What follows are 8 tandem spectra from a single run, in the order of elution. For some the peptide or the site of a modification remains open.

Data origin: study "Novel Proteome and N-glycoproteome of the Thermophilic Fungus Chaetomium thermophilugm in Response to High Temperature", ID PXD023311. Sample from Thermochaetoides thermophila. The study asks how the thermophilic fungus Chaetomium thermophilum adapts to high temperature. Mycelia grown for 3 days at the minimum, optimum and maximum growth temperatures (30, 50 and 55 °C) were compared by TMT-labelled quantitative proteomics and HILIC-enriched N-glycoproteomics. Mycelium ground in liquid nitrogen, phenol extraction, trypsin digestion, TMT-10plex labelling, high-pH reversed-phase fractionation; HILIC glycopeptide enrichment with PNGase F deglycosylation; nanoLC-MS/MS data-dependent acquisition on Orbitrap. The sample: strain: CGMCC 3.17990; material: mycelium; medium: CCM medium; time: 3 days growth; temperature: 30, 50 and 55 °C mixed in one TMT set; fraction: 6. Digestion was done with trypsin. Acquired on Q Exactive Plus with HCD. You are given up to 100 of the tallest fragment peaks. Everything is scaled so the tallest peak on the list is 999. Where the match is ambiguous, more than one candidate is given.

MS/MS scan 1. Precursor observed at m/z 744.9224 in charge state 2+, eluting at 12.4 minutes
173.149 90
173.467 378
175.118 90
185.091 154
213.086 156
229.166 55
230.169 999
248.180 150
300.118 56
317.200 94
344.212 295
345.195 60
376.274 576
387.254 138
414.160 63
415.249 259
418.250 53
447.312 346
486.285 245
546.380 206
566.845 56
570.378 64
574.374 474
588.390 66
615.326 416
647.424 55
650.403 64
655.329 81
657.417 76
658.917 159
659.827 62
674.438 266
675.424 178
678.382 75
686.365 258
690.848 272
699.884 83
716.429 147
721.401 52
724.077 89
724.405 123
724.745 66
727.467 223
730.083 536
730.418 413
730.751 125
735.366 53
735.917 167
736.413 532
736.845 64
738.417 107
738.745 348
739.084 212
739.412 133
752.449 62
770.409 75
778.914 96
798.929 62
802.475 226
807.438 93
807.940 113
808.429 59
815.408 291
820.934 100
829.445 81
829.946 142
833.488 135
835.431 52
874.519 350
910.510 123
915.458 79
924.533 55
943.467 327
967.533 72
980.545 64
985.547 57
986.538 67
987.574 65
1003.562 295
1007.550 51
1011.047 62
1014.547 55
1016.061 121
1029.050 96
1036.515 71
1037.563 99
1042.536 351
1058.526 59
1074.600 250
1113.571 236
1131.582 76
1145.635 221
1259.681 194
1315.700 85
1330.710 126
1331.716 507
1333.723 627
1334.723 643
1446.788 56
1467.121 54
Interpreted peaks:
whole tag: 230.169
b1: 344.212
y1: 376.274
a2: 387.254
b2: 415.249
y2: 447.312
b3: 486.285
y3: 546.380
b4: 615.326
y4-NH3: 657.417
y4: 674.438
b5: 686.365
prec-H2O²⁺: 735.917
prec-NH3²⁺: 736.413
b6: 815.408
y6: 874.519
b7: 943.467
y7-H2O: 985.547
y7-NH3: 986.538
y7: 1003.562
b8: 1042.536
y8: 1074.600
b9: 1113.571
y9: 1145.635
Assignment: (tmt)-NAAEAEQVAK(tmt)
P(correct): 99%
Theoretical neutral mass: 1487.8350 Da
Bonds covered: 9 of 9
Source protein: Succinate--CoA ligase [ADP-forming] subunit beta, mitochondrial (CTHT_0005390, G0RY46)
Measured neutral mass: 1487.830 Da

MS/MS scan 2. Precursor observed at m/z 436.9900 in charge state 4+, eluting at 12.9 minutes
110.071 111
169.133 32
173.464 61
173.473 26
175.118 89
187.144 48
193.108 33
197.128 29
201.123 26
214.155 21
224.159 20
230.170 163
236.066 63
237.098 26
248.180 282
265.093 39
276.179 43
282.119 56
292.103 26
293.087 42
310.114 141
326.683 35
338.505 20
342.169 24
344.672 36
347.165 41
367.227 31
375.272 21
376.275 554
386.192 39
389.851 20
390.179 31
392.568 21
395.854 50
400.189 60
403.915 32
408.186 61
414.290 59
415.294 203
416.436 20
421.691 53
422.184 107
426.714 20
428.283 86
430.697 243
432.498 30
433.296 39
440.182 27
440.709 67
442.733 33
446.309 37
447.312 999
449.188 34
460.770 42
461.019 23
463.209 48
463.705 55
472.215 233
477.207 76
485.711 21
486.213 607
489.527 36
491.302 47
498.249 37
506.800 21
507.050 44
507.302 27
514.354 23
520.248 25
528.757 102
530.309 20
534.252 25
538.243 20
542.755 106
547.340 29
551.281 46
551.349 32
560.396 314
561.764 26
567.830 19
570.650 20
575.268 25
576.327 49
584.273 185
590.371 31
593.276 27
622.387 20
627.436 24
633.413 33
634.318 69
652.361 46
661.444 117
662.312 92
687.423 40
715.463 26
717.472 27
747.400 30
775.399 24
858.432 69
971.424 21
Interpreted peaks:
immonium H: 110.071
y2²⁺: 224.159
whole tag: 230.170
b4²⁺: 342.169
y1: 376.275
b5²⁺: 422.184
y2: 447.312
b6-H2O²⁺: 477.207
b6²⁺: 486.213
b7²⁺: 542.755
y3: 560.396
b8-H2O²⁺: 584.273
b8²⁺: 593.276
y4: 661.444
b6: 971.424
Assignment: (tmt)-DH(cam)GSC(cam)QITIAK(tmt)
P(correct): 60%
Competing matches: (tmt)-D(cam)HGSC(cam)QITIAK(tmt) 15%; other 25%
The doubt is over which residue is modified.
Measured neutral mass: 1743.931 Da

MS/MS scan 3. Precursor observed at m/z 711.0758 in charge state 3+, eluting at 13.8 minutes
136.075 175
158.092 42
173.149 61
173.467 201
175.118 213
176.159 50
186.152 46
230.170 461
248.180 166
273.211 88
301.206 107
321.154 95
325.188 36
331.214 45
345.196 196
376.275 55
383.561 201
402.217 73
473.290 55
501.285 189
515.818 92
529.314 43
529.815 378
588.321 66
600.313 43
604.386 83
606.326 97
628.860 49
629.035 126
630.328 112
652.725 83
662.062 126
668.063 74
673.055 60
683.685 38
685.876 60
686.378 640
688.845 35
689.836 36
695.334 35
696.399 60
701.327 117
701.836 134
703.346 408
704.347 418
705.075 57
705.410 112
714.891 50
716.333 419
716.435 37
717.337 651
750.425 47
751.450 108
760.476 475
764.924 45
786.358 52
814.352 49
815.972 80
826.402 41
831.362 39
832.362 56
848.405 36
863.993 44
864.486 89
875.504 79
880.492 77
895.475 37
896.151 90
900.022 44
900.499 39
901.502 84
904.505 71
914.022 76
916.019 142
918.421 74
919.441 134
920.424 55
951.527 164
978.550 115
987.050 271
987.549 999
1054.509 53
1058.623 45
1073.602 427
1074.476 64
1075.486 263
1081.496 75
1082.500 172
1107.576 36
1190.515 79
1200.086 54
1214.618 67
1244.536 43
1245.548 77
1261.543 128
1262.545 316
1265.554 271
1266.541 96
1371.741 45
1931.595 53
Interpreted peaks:
whole tag: 230.170
a1: 273.211
b1: 301.206
a3: 473.290
b3: 501.285
b6²⁺: 529.815
y3: 604.386
b8²⁺: 628.860
b4: 630.328
b9²⁺: 686.378
prec-H2O³⁺: 705.075
prec-H2O³⁺ 13C: 705.410
b10²⁺: 714.891
y10²⁺: 751.450
y5: 760.476
y11²⁺: 815.972
y6: 875.504
y12²⁺: 880.492
y13²⁺: 916.019
b6: 1058.623
y8: 1073.602
b9: 1371.741
Assignment: (tmt)-AAEEAK(tmt)PTDGVK(tmt)VE
P(correct): 99%
Theoretical neutral mass: 2130.2141 Da
Bonds covered: 9 of 13
Source protein: AMP-activated protein kinase glycogen-binding domain-containing protein (CTHT_0046280, G0S9L1)
Measured neutral mass: 2130.206 Da

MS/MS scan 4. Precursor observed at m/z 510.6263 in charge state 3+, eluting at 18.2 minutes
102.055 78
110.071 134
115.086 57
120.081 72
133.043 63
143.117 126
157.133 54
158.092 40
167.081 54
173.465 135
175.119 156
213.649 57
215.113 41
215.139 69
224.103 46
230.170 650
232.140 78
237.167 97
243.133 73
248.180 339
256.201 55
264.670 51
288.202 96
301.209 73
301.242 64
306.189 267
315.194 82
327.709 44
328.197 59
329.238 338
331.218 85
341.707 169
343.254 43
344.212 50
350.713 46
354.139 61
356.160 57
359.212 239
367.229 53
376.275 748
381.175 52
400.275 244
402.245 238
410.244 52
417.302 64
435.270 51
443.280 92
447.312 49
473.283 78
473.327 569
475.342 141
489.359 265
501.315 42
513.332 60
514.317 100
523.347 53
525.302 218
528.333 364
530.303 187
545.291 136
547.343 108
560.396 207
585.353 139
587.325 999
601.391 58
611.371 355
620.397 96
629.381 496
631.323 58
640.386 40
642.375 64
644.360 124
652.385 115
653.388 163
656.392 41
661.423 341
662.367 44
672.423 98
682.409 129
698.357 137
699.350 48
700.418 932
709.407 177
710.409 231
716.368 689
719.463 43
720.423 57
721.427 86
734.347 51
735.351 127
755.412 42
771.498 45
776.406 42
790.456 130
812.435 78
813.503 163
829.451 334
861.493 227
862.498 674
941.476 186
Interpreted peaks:
immonium E: 102.055
y1-NH3: 158.092
y1: 175.119
y2-NH3: 215.113
whole tag: 230.170
y2: 232.140
a1: 301.242
y3-NH3: 328.197
b1: 329.238
b2: 400.275
y4: 402.245
y5: 473.283
b3: 528.333
y6: 530.303
y7: 587.325
a4: 601.391
b4-H2O: 611.371
b4: 629.381
a5: 672.423
b5-H2O: 682.409
y8-H2O: 698.357
b5: 700.418
y8: 716.368
b6: 813.503
y9: 829.451
Assignment: (tmt)-VAQTALEGGAGIGR via the M+1 peak
P(correct): 99%
Theoretical neutral mass: 1527.8572 Da
Bonds covered: 12 of 13
Source protein: Alpha N-terminal protein methyltransferase 1 (CTHT_0027750, G0S781)
Measured neutral mass: 1528.857 Da (M+1 peak)

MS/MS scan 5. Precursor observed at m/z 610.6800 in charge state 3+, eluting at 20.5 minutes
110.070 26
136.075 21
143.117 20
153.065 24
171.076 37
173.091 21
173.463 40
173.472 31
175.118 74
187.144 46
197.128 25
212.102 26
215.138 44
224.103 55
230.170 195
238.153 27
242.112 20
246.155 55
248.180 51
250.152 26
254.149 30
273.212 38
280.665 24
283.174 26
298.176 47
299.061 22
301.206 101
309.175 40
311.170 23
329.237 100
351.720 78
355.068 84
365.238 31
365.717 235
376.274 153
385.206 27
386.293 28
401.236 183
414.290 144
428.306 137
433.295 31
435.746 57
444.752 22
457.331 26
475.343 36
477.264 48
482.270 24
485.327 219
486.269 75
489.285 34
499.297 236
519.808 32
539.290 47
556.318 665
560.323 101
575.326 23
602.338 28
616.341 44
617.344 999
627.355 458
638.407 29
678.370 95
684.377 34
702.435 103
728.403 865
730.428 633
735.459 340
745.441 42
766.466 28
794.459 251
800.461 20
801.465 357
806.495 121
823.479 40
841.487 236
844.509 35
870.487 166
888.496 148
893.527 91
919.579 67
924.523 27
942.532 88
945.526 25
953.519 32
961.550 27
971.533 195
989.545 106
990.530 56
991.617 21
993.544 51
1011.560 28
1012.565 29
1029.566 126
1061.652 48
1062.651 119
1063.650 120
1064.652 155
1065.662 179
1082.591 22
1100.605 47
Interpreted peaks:
int TA: 173.091
y1: 175.118
int TL-CO: 187.144
int TL-H2O: 197.128
int GPG: 212.102
int TL: 215.138
whole tag: 230.170
y2: 246.155
y5²⁺: 250.152
int PGV: 254.149
int GPGV: 311.170
y5-NH3: 482.270
b3: 489.285
y5: 499.297
y6-NH3: 539.290
y6: 556.318
b4: 560.323
b5: 617.344
y7: 627.355
a6: 702.435
y8: 728.403
b6: 730.428
b7: 801.465
y9-H2O: 823.479
y9: 841.487
b8-H2O: 870.487
b8: 888.496
y10-H2O: 924.523
y10: 942.532
a9: 961.550
b9-H2O: 971.533
b9: 989.545
y11-H2O: 1011.560
y11-H2O 13C: 1012.565
y11: 1029.566
y12-H2O: 1082.591
y12: 1100.605
Assignment: (tmt)-TTGAGIASTLTAGPGVAR
P(correct): 99%
Theoretical neutral mass: 1829.0210 Da
Bonds covered: 13 of 17
Source protein: Sm protein B (CTHT_0072980, G0SHQ3)
Measured neutral mass: 1829.018 Da

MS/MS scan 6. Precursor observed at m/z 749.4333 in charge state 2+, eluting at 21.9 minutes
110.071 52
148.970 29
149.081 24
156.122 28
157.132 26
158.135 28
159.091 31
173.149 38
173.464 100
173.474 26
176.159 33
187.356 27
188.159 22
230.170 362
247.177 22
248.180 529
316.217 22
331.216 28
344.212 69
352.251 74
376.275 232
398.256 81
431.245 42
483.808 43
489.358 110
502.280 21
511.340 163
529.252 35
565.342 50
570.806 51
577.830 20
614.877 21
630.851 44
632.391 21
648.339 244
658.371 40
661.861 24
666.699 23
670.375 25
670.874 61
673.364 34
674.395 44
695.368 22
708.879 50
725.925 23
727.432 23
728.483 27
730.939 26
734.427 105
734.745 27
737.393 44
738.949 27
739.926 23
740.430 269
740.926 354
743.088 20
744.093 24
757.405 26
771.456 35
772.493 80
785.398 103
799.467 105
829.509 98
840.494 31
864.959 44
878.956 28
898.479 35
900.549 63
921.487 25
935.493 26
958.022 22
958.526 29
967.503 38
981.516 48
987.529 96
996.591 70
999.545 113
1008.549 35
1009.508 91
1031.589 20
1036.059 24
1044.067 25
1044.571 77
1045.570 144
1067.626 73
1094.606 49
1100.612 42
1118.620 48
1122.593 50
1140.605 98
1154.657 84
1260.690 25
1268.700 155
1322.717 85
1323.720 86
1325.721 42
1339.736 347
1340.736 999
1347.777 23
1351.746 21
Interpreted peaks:
whole tag: 230.170
a1: 316.217
b1: 344.212
y1: 376.275
b2: 431.245
y2: 489.358
b3: 502.280
y9²⁺: 577.830
b5: 658.371
prec-H2O²⁺: 740.430
prec-NH3²⁺: 740.926
b6: 771.456
y5: 840.494
a8: 981.516
y7: 996.591
b8: 1009.508
y8: 1067.626
a9: 1094.606
b9: 1122.593
y9: 1154.657
Assignment: (tmt)-NSAGVLSEIK(tmt) plus a sodium ion in place of a proton (+21.982 Da), site not determined
P(correct): 90%
Source protein: Glucanase (CTHT_0031000, G0S477)
Measured neutral mass: 1496.852 Da

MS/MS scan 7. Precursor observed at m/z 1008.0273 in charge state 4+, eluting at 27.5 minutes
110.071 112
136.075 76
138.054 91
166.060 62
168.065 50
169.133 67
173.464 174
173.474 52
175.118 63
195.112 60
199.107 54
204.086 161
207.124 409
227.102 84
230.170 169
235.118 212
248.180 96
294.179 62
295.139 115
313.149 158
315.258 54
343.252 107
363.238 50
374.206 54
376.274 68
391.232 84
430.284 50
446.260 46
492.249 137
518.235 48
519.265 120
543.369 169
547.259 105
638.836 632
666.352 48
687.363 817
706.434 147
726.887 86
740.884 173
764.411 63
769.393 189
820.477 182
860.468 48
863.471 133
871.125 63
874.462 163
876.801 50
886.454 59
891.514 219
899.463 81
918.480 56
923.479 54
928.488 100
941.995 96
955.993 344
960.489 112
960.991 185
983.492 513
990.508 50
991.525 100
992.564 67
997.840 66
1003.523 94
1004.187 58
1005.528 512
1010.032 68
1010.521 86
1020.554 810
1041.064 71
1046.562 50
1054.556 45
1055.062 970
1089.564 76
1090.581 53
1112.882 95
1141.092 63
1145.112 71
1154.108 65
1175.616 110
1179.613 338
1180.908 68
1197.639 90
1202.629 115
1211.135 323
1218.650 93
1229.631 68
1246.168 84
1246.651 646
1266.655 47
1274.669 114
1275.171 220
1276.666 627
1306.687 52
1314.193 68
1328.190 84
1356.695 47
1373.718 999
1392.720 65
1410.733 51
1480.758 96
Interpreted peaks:
immonium H: 110.071
immonium Y: 136.075
y1: 175.118
int PP: 195.112
int PT: 199.107
int PH-CO: 207.124
int EP: 227.102
whole tag: 230.170
int PH: 235.118
int PPV: 294.179
int PTN-H2O: 295.139
int PTN: 313.149
a1: 315.258
b1: 343.252
int PLY: 374.206
int PPPV: 391.232
b2: 430.284
y9²⁺: 492.249
int PEPHG: 518.235
b3: 543.369
int PTNPH: 547.259
y12²⁺: 638.836
y6: 666.352
y13²⁺: 687.363
b4: 706.434
b11²⁺: 740.884
b12²⁺: 769.393
b5: 820.477
b14²⁺: 874.462
b6: 891.514
b15²⁺: 955.993
y18²⁺: 960.489
y18²⁺ 13C: 960.991
y9: 983.492
a7: 992.564
y28³⁺: 1003.523
b16²⁺: 1005.528
y19²⁺: 1010.032
b7: 1020.554
b17²⁺: 1055.062
y21²⁺: 1141.092
b19-H2O²⁺: 1145.112
b19²⁺: 1154.108
y11: 1179.613
y22²⁺: 1197.639
b20-NH3²⁺: 1202.629
b20²⁺: 1211.135
a9: 1218.650
b9-NH3: 1229.631
y23²⁺: 1246.168
b9: 1246.651
y24²⁺: 1274.669
y24²⁺ 13C: 1275.171
y12: 1276.666
b22²⁺: 1328.190
y13-NH3: 1356.695
y13: 1373.718
b11: 1480.758
Assignment: (tmt)-ISLYNAEPEPHGPLYVVPTNPHPPPVPGYYGLSAR via the M+1 peak
P(correct): 99%
Theoretical neutral mass: 4027.0835 Da
Bonds covered: 23 of 34
Source protein: Uncharacterized protein (CTHT_0064040, G0SEK2)
Measured neutral mass: 4028.080 Da (M+1 peak)

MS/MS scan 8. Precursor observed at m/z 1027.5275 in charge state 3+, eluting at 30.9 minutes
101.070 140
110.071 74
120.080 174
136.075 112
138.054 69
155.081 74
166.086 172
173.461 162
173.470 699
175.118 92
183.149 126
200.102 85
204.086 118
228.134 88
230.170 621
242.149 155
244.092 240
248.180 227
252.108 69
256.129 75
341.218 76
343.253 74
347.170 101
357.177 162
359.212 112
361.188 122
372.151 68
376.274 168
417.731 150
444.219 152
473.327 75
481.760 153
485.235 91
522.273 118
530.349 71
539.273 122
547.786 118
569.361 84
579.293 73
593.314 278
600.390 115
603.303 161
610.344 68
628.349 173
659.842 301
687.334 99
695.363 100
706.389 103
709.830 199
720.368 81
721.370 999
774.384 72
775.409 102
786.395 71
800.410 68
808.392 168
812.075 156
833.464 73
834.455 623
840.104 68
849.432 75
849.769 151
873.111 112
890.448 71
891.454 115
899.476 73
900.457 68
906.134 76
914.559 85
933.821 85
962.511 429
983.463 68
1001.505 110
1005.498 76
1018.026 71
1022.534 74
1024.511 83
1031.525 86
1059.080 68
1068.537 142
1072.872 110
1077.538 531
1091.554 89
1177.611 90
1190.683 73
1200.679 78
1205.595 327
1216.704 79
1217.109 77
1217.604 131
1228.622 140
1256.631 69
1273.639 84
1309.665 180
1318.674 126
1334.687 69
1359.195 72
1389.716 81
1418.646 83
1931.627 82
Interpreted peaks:
immonium Q: 101.070
immonium H: 110.071
immonium F: 120.080
immonium Y: 136.075
y1: 166.086
whole tag: 230.170
y3-H2O: 347.170
int LQD: 357.177
b1: 359.212
int QDQ: 372.151
int QLQD: 485.235
b2: 522.273
b3: 593.314
b4: 721.370
b5: 834.455
y8: 899.476
b6: 962.511
b7: 1077.538
b18²⁺: 1091.554
b8: 1205.595
b20²⁺: 1217.109
b20²⁺ 13C: 1217.604
b21²⁺: 1273.639
b9: 1318.674
y12: 1334.687
b10: 1389.716
Assignment: (tmt)-EYAQLQDQLAATNAAIHNHNLAVQAF
P(correct): 99%
Theoretical neutral mass: 3079.5678 Da
Bonds covered: 15 of 25
Source protein: RNA binding protein (CTHT_0023360, G0S4S5)
Measured neutral mass: 3079.561 Da